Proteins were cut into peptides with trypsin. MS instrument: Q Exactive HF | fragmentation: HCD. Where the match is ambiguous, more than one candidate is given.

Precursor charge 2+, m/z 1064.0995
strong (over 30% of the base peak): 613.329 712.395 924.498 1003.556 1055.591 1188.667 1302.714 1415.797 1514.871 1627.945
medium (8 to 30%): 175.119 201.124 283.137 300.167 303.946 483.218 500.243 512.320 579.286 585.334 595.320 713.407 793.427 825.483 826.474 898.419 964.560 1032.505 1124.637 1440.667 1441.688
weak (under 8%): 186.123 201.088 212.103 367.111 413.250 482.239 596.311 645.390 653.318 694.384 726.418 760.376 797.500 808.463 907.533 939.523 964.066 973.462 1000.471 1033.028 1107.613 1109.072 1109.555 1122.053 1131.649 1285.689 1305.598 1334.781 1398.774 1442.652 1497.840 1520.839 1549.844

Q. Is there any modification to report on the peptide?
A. No modifications to list.

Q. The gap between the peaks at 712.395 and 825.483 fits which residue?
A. Between the peaks lies a gap of 113.088, matching leucine or isoleucine (L/I), for which the residue mass is 113.084.

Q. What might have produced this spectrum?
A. AENGKLVINGKPITIFQER
Estimated confidence: 0.99

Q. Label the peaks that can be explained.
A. {"y8+": 1003.556, "y12+": 1415.797, "y11+": 1302.714, "y13+": 1514.871, "b7+": 712.395, "b6+": 613.329, "prec-NH3++": 1055.591, "y10+": 1188.667, "y14+": 1627.945, "b8+": 825.483, "b11+": 1124.637, "y4+": 579.286, "b6-H2O+": 595.320, "b5+": 500.243, "y6+": 793.427, "y17++ isotope": 964.560, "y1+": 175.119, "b5-NH3+": 483.218, "NGK internal": 300.167, "a6+": 585.334, "y11-NH3+": 1285.689, "y12-NH3+": 1398.774, "b6-NH3+": 596.311, "y17++": 964.066, "y9+": 1131.649, "b9+": 939.523, "b11-NH3+": 1107.613, "b7-H2O+": 694.384, "y13-NH3+": 1497.840, "b13+": 1334.781, "b5-H2O+": 482.239, "b8-NH3+": 808.463, "GK internal": 186.123, "b2+": 201.088, "NGKL internal": 413.250}